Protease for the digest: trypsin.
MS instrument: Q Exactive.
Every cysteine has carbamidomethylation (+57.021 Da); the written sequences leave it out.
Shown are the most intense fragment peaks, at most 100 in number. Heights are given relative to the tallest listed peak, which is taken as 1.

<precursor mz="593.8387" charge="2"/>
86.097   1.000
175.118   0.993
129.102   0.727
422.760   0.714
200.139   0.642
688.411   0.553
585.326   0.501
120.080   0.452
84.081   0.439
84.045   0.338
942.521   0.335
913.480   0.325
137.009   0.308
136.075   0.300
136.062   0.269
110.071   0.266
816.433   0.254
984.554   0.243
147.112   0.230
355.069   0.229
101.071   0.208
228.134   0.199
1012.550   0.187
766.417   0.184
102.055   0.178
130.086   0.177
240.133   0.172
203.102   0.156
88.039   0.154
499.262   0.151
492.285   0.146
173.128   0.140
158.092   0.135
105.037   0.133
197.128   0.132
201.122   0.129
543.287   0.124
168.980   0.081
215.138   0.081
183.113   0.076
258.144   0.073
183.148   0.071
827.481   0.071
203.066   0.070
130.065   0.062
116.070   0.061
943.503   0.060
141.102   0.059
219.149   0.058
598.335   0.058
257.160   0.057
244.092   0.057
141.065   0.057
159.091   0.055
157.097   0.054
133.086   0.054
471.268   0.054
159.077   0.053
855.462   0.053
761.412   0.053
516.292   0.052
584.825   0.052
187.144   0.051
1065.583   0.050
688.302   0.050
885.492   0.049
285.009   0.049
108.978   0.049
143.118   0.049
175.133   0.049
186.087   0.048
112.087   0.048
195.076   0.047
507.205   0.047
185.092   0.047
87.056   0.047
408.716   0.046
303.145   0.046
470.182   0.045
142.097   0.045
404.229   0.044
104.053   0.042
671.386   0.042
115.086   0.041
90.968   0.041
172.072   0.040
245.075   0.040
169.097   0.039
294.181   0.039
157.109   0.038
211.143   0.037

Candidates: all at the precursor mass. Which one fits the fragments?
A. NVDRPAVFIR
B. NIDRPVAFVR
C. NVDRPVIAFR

Answer: B

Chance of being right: 99%
Interpreted peaks: 86.10 is imm L/I | 175.12 is y1 | 422.76 is y7++ | 200.14 is a2 | 688.41 is y6 | 585.33 is precursor-NH3++ | 120.08 is imm F | 942.52 is y8-NH3 | 913.48 is b8 | 984.55 is a9 | 228.13 is b2 | 1012.55 is b9 | 766.42 is b7 | 88.04 is imm D | 499.26 is b4 | 492.29 is y4 | 158.09 is y1-NH3 | 197.13 is int(PV) | 827.48 is y7-NH3 | 257.16 is y2-NH3 | 471.27 is y8-H2O++ | 584.83 is precursor-H2O++ | 885.49 is a8 | 112.09 is imm R-NH3 | 87.06 is a1 | 404.23 is y3-NH3 | 671.39 is y6-NH3 | 157.11 is y1-H2O